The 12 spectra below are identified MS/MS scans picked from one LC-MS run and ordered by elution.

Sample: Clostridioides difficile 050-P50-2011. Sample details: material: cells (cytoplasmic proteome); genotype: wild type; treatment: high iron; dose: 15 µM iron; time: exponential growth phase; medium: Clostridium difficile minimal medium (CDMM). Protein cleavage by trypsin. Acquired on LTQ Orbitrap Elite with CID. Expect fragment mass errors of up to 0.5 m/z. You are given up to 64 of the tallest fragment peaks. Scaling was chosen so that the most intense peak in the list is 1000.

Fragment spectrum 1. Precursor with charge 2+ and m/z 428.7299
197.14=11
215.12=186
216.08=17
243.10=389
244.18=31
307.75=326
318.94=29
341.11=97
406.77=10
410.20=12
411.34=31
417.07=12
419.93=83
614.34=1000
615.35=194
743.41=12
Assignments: y6 = 614.34 | y6++ = 307.75 | b2 = 243.10 | a2 = 215.12 | precursor-H2O++ = 419.93 | y6 isotope = 615.35
Interpretation: IEPQNAGK
ID confidence: 90%
Error: +0.3 ppm

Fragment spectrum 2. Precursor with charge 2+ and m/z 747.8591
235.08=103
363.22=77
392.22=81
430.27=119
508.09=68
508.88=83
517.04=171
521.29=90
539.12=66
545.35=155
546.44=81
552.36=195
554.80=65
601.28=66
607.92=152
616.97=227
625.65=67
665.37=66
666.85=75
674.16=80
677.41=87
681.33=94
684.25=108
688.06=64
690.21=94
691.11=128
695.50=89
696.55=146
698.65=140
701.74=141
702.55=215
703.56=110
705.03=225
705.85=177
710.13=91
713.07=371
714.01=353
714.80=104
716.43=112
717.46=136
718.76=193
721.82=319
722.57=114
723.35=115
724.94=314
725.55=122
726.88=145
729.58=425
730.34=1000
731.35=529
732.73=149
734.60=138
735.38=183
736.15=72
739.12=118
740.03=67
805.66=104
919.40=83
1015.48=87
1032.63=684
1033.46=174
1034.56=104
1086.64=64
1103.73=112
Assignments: y3 = 363.22 | y9 = 1032.63 | y9++ = 517.04 | y10 = 1103.73 | y10++ = 552.36 | y11++ = 616.97 | b3 = 392.22 | b6 = 674.16 | y9-NH3 = 1015.48 | y10-NH3 = 1086.64 | a2 = 235.08 | precursor-H2O++ = 739.12 | y9 isotope = 1033.46
Interpretation: VYEAPNNTKDSEK
ID confidence: 98%
Error: +2.6 ppm

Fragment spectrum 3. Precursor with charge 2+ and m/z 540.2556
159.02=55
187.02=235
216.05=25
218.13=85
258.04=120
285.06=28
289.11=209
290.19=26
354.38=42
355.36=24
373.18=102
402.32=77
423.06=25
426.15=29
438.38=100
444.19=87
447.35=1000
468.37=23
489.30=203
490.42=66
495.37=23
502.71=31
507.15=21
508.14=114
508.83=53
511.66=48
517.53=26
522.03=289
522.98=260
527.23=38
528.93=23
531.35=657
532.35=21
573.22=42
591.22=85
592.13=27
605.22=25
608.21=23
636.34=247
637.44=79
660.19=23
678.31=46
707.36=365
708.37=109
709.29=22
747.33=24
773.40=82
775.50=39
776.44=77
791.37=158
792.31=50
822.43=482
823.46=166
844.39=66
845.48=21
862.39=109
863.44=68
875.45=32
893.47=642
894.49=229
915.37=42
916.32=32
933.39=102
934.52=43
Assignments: y2 = 218.13 | y3 = 289.11 | y4 = 402.32 | y5 = 489.30 | y6 = 636.34 | y7 = 707.36 | y8 = 822.43 | y9 = 893.47 | y9++ = 447.35 | b2 = 187.02 | b3 = 258.04 | b4 = 373.18 | b5 = 444.19 | b6 = 591.22 | b7 = 678.31 | b8 = 791.37 | b9 = 862.39 | b10 = 933.39 | y9-H2O = 875.45 | y9-H2O++ = 438.38 | b5-H2O = 426.15 | b6-H2O = 573.22 | b7-H2O = 660.19 | b8-H2O = 773.40 | b9-H2O = 844.39 | b10-H2O = 915.37 | a2 = 159.02 | precursor-H2O++ = 531.35 | y5 isotope = 490.42 | b6 isotope = 592.13 | y6 isotope = 637.44 | y7 isotope = 708.37 | b8 isotope = 792.31 | y8 isotope = 823.46 | b9-H2O isotope = 845.48 | b9 isotope = 863.44 | y9 isotope = 894.49 | b10 isotope = 934.52
Interpretation: GEADAM[+15.9949]SIAAK
ID confidence: 99%
Error: +0.2 ppm

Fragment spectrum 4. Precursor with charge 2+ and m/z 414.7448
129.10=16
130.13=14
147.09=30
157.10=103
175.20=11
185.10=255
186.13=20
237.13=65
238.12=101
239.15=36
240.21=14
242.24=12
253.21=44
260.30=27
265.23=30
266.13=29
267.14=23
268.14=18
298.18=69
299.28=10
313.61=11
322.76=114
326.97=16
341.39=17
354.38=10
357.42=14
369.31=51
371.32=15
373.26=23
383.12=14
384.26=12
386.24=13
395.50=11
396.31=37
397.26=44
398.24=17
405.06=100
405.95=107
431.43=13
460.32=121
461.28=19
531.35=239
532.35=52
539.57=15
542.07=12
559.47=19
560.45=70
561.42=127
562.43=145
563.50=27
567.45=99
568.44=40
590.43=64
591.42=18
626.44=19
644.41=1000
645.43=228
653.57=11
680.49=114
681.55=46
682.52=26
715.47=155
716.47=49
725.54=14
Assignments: y1 = 147.09 | y3 = 373.26 | y4 = 460.32 | y5 = 531.35 | y6 = 644.41 | y6++ = 322.76 | y7 = 715.47 | b2 = 185.10 | b3 = 298.18 | b4 = 369.31 | a2 = 157.10 | precursor-H2O++ = 405.95 | y4 isotope = 461.28 | y5 isotope = 532.35 | y6 isotope = 645.43 | y7 isotope = 716.47
Interpretation: IALASPEK
ID confidence: 99%
Error: -0.3 ppm

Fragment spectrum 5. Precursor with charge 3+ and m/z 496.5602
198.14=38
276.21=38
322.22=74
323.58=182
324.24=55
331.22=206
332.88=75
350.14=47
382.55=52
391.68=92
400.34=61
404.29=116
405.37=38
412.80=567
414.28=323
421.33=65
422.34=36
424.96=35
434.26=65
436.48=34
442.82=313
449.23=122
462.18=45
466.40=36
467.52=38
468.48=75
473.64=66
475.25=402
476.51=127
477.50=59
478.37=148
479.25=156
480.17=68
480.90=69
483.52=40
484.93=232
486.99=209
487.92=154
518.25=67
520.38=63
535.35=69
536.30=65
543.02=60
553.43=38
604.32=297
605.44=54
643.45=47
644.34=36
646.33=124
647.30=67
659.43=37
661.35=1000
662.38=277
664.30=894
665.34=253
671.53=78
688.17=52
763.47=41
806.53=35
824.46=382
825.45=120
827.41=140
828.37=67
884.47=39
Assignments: y2 = 276.21 | y3 = 404.29 | y4 = 475.25 | y5 = 604.32 | y6 = 661.35 | y6++ = 331.22 | y7 = 824.46 | y7++ = 412.80 | y9++ = 520.38 | y11++ = 659.43 | b4 = 449.23 | b6 = 664.30 | b7 = 827.41 | b7++ = 414.28 | b8 = 884.47 | b8++ = 442.82 | b5-H2O = 518.25 | b6-H2O = 646.33 | b6-H2O++ = 323.58 | y3 isotope = 405.37 | y5 isotope = 605.44 | y6 isotope = 662.38 | b6 isotope = 665.34 | y7 isotope = 825.45 | b7 isotope = 828.37
Interpretation: IGDYSQYGEAQEK
ID confidence: 99%
Error: +0.8 ppm

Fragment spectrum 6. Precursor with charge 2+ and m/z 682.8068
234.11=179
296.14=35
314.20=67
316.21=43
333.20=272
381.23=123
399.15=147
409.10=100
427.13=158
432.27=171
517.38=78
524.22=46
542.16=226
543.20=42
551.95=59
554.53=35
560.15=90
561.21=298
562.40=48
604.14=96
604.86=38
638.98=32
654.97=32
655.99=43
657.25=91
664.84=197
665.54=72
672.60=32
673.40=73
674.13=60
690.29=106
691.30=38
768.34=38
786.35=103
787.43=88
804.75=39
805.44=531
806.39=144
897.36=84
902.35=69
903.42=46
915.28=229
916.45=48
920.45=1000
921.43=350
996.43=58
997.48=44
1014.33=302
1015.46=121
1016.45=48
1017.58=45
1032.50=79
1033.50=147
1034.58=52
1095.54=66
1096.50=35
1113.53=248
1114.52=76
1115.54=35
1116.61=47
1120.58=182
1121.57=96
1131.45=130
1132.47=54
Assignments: y2 = 234.11 | y3 = 333.20 | y4 = 432.27 | y5 = 561.21 | y6 = 690.29 | y7 = 805.44 | y8 = 920.45 | y9 = 1033.50 | y9++ = 517.38 | y10 = 1120.58 | b5 = 560.15 | b9 = 1032.50 | b10 = 1131.45 | y3-NH3 = 316.21 | y6-NH3 = 673.40 | y8-H2O = 902.35 | b3-H2O = 314.20 | b4-H2O = 427.13 | b5-H2O = 542.16 | b6-H2O = 657.25 | b7-H2O = 786.35 | b8-H2O = 915.28 | b9-H2O = 1014.33 | b10-H2O = 1113.53 | y5 isotope = 562.40 | y6 isotope = 691.30 | y7 isotope = 806.39 | b8-H2O isotope = 916.45 | y8 isotope = 921.43 | y9 isotope = 1034.58 | b10-H2O isotope = 1114.52 | y10 isotope = 1121.57 | b10 isotope = 1132.47
Interpretation: EDSLDDEEVVSK
ID confidence: 99%
Error: -0.0 ppm

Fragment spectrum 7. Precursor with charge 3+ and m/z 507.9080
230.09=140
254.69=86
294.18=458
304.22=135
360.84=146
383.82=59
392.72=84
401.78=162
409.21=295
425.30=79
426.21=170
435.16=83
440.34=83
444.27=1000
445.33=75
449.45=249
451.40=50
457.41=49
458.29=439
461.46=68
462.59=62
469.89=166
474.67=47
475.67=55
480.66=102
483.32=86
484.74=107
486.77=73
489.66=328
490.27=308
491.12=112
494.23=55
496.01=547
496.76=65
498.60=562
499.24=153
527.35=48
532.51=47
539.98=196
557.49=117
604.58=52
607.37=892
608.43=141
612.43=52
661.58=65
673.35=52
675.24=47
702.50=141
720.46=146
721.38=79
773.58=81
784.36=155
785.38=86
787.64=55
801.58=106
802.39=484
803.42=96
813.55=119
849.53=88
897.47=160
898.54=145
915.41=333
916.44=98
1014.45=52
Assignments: y2 = 294.18 | y3 = 409.21 | y4++ = 254.69 | y5 = 607.37 | y5++ = 304.22 | y6 = 720.46 | y6++ = 360.84 | y7 = 849.53 | y7++ = 425.30 | y8++ = 489.66 | y9++ = 539.98 | y10++ = 604.58 | y11++ = 661.58 | b4 = 444.27 | b6 = 673.35 | b7 = 802.39 | b7++ = 401.78 | b8 = 915.41 | b8++ = 458.29 | b9 = 1014.45 | b10++ = 557.49 | y4-H2O = 490.27 | b4-H2O = 426.21 | b5-H2O = 527.35 | b7-H2O = 784.36 | b7-H2O++ = 392.72 | b8-H2O = 897.47 | b8-H2O++ = 449.45 | b4 isotope = 445.33 | y4-H2O isotope = 491.12 | y5 isotope = 608.43 | y6 isotope = 721.38 | b7-H2O isotope = 785.38 | b7 isotope = 803.42 | b8 isotope = 916.44
Interpretation: EANETQELVVDM[+15.9949]K
ID confidence: 99%
Error: -0.4 ppm

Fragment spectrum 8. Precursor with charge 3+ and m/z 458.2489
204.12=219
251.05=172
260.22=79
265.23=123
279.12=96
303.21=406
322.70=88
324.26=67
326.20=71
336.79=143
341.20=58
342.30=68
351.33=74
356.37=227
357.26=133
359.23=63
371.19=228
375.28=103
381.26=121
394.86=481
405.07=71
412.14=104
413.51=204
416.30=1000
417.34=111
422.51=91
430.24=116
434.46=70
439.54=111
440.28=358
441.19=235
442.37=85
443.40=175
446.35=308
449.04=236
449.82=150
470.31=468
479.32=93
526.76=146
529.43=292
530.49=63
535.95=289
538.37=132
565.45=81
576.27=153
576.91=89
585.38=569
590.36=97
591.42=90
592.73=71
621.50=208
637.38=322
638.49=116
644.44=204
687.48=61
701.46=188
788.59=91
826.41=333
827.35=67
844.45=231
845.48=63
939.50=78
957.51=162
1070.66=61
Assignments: y2 = 204.12 | y3 = 303.21 | y4 = 416.30 | y5 = 529.43 | y5++ = 265.23 | y6 = 644.44 | y6++ = 322.70 | y7 = 701.46 | y7++ = 351.33 | y8 = 788.59 | y8++ = 394.86 | b4 = 371.19 | b5 = 470.31 | b7++ = 336.79 | b9 = 844.45 | b10 = 957.51 | b10++ = 479.32 | b11 = 1070.66 | b11++ = 535.95 | y7-H2O++ = 342.30 | y9-H2O++ = 443.40 | y13-H2O++ = 621.50 | b8-H2O++ = 356.37 | b9-H2O = 826.41 | b10-H2O = 939.50 | b11-H2O++ = 526.76 | b12++ or b6 = 585.38 | y4 isotope = 417.34 | y5 isotope = 530.49 | b9-H2O isotope = 827.35 | b9 isotope = 845.48
Interpretation: IGAEVDSGDILVGK
ID confidence: 99%
Error: +0.2 ppm

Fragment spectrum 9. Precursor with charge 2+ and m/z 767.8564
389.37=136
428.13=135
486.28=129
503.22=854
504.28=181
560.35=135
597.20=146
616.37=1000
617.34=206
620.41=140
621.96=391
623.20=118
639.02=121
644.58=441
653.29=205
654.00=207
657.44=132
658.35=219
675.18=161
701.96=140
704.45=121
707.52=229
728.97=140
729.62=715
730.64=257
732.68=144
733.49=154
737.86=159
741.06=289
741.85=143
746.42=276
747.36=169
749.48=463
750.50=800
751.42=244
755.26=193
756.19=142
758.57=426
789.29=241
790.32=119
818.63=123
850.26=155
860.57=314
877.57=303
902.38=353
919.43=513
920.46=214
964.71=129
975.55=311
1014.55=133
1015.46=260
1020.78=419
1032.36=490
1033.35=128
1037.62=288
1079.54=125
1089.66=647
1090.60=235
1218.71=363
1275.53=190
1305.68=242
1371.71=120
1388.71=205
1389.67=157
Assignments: y3 = 389.37 | y4 = 503.22 | y5 = 616.37 | y6 = 729.62 | y7 = 860.57 | y8 = 975.55 | y9 = 1089.66 | y10 = 1218.71 | y11 = 1305.68 | b5 = 560.35 | b6 = 675.18 | b8 = 919.43 | b9 = 1032.36 | b11 = 1275.53 | b12 = 1388.71 | y4-NH3 = 486.28 | b4-H2O = 428.13 | b7-NH3 = 789.29 | b8-NH3 = 902.38 | b9-H2O = 1014.55 | b9-NH3 = 1015.46 | b12-NH3 = 1371.71 | precursor-H2O++ = 758.57 | y4 isotope = 504.28 | y5 isotope = 617.34 | y6 isotope = 730.64 | b7-NH3 isotope = 790.32 | b8 isotope = 920.46 | b9 isotope = 1033.35 | y9 isotope = 1090.60 | b12 isotope = 1389.67
Interpretation: DNSENDMLLNEIK
ID confidence: 99%
Error: +0.1 ppm

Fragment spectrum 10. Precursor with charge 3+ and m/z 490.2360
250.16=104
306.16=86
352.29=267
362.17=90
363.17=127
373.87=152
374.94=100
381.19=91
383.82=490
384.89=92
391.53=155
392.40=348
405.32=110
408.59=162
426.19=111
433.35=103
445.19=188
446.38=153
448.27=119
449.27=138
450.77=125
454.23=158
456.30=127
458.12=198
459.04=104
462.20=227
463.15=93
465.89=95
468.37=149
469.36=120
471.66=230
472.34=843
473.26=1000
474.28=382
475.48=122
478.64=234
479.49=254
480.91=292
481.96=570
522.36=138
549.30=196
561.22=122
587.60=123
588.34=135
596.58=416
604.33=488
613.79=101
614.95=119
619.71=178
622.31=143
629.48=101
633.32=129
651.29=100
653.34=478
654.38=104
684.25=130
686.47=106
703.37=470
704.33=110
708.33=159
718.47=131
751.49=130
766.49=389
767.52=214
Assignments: y5 = 653.34 | y6 = 766.49 | y6++ = 383.82 | y7++ = 433.35 | y10++ = 596.58 | b5 = 604.33 | b6 = 703.37 | b6++ = 352.29 | b8++ = 473.26 | b4-H2O = 472.34 | a2 = 250.16 | y5 isotope = 654.38 | b6 isotope = 704.33 | y6 isotope = 767.52
Interpretation: NYPDNVIEEFTK
ID confidence: 90%
Error: -1.4 ppm

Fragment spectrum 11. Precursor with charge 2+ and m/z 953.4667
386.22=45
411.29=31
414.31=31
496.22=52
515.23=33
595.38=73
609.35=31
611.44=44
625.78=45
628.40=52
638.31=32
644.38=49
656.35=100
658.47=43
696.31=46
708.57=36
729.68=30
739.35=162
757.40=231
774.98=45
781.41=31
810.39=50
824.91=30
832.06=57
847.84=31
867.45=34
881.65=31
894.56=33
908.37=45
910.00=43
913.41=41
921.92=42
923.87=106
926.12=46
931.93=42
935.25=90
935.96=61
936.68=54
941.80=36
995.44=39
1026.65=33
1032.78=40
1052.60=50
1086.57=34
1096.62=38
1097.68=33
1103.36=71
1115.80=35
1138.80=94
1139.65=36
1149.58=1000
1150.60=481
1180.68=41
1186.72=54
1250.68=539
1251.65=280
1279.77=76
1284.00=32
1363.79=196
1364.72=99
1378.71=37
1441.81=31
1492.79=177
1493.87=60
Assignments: y4 = 496.22 | y5 = 609.35 | y6 = 696.31 | y7 = 810.39 | y9 = 1052.60 | y10 = 1149.58 | y11 = 1250.68 | y12 = 1363.79 | y13 = 1492.79 | y15++ = 824.91 | b4 = 414.31 | b6 = 656.35 | b7 = 757.40 | b10 = 1096.62 | b6-H2O = 638.31 | b7-H2O = 739.35 | b12-H2O = 1279.77 | a4 = 386.22 | a5 = 515.23 | a6 = 628.40 | b10 isotope = 1097.68 | y10 isotope = 1150.60 | y11 isotope = 1251.65 | y12 isotope = 1364.72 | y13 isotope = 1493.87
Interpretation: AWGVEITPELNSIM[+15.9949]DSK
ID confidence: 99%
Error: -0.1 ppm

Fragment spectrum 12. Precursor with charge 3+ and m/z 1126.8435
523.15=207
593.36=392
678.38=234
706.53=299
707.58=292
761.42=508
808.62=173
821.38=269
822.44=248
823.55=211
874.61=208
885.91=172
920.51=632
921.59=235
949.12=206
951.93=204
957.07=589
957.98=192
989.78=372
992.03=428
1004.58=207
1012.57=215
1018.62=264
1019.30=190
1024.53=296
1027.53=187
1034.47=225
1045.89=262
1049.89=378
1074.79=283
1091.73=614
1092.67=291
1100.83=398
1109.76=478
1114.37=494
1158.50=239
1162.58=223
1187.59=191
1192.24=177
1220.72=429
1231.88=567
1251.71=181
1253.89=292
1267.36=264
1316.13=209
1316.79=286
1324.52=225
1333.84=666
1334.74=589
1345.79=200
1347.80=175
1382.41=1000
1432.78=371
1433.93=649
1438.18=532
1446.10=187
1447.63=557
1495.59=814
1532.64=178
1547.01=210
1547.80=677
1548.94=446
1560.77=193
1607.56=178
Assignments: y7 = 761.42 | y8 = 874.61 | y12 = 1345.79 | y13 = 1432.78 | y14 = 1547.80 | y22+++ = 821.38 | y24++ = 1324.52 | y26++ = 1446.10 | b20++ = 1074.79 | y14 isotope = 1548.94
Interpretation: SSISIEDDAEEGVKEEIDSNNQDIGDVVEDK
ID confidence: 90%
Error: -0.9 ppm